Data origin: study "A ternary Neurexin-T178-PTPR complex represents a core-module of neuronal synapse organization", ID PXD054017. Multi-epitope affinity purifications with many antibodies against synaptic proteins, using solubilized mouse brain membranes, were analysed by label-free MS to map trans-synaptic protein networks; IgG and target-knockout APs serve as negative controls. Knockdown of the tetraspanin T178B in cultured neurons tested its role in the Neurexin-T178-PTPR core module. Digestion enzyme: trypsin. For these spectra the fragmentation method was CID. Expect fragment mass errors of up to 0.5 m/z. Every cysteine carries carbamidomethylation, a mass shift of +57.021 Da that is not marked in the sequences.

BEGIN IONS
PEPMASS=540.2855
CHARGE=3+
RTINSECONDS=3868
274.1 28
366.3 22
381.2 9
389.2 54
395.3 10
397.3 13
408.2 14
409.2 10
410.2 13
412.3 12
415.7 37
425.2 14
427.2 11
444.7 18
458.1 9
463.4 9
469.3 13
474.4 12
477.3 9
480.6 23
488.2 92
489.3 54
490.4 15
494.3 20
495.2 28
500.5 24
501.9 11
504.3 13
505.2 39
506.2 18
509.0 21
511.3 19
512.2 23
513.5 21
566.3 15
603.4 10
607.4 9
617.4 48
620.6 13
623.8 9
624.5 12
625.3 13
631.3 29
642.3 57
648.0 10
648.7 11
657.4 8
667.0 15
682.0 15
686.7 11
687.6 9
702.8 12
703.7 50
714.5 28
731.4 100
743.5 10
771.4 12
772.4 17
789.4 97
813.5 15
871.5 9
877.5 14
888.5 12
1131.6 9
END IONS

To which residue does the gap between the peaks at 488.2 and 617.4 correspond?
The gap is 129.2, which matches glutamate (E), residue mass 129.0.

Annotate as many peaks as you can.
274.1 y2, 366.3 y6²⁺, 389.2 y3, 395.3 b7²⁺, 415.7 y7²⁺, 444.7 b8²⁺, 488.2 y4, 501.9 b9²⁺, 511.3 b5-H2O, 512.2 b5-NH3, 566.3 b10²⁺, 617.4 y5, 625.3 b6-NH3, 642.3 b6, 703.7 y12²⁺, 731.4 y6, 789.4 b7, 888.5 b8, 1131.6 b10

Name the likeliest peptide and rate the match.
VNDSILFVNEVDVR
P(correct): 0.99